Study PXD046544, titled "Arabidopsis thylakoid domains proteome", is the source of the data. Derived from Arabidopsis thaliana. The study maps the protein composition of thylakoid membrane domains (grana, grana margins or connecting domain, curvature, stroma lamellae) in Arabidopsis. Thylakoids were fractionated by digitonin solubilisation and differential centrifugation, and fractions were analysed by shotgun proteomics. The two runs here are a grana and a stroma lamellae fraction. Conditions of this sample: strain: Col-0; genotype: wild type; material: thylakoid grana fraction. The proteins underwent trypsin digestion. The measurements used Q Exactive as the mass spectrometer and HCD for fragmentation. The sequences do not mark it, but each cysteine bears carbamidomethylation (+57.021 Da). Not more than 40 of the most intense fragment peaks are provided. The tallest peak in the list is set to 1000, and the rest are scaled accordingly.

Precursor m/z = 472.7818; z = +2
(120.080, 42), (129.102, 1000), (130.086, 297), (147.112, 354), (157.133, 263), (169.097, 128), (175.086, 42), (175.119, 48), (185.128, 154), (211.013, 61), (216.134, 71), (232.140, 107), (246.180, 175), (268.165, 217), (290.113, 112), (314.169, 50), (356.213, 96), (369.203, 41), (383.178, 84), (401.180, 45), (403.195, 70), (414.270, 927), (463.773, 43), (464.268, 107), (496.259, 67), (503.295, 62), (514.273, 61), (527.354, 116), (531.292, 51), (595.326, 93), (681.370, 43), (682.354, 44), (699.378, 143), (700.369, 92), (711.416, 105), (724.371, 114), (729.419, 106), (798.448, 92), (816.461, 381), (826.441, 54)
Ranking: {"KSW[+15.9949]IPAVK": "probable"}
Formula: C45H73N11O11
Monoisotopic mass: 943.5491 Da
Precursor mass error: -0.1 ppm
Bonds covered: 6 of 7
Order taken from the database: P5-A6
Matched peaks:
129.102: y1-H2O
130.086: y1-NH3
147.112: y1
169.097: internal-PA
216.134: b2
246.180: y2
268.165: internal-PAV
290.113: internal-SW[+15.9949]
401.180: b3-NH3
403.195: internal-SW[+15.9949]I
414.270: y4
463.773: precursor-H2O^2
464.268: precursor-NH3^2
503.295: a4
527.354: y5
531.292: b4
681.370: b6-H2O
682.354: b6-NH3
699.378: b6
798.448: b7
816.461: y7